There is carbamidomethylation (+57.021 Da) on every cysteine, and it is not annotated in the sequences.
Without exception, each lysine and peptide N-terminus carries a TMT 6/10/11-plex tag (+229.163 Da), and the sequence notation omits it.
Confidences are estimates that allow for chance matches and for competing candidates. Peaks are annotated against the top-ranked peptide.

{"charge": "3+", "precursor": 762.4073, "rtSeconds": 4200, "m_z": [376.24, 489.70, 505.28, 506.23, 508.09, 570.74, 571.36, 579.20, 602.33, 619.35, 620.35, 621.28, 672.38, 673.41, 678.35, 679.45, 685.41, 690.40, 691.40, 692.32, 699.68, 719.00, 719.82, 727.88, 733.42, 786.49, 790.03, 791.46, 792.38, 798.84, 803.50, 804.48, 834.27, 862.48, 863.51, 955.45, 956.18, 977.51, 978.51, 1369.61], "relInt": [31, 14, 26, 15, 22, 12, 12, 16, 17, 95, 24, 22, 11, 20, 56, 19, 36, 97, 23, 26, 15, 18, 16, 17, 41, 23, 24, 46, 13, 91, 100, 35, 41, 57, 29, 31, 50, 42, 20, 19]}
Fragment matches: 376.24 = y1+, 505.28 = y2+, 570.74 = b8++, 579.20 = b3+, 602.33 = y3-NH3+, 619.35 = y3+, 620.35 = y3+ 13C, 672.38 = y4-H2O+, 673.41 = y4-NH3+, 678.35 = b4+, 679.45 = b4+ 13C, 685.41 = b10++, 690.40 = y4+, 691.40 = y4+ 13C, 786.49 = y5-NH3+, 791.46 = b5+, 792.38 = b5+ 13C, 798.84 = b12++, 803.50 = y5+, 834.27 = b13++, 862.48 = b6+, 863.51 = b6+ 13C, 955.45 = b15++, 977.51 = b7+, 978.51 = b7+ 13C, 1369.61 = b10+
Rank 1: YDAVLADYDNILANEK
Assignment confidence: firm, 99%
Modifications: only the fixed ones
Molecular formula: C97[13C]8H163N21[15N]2O33
Share of listed intensity explained: 75%
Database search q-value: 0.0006

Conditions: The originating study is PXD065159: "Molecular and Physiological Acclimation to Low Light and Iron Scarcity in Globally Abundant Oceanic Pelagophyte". The analysed material came from Pelagomonas calceolata. The digesting enzyme was trypsin. The instrument in this experiment was LTQ Orbitrap Velos; ions were fragmented by CID. MS2 resolution: low (0.5 m/z tolerance).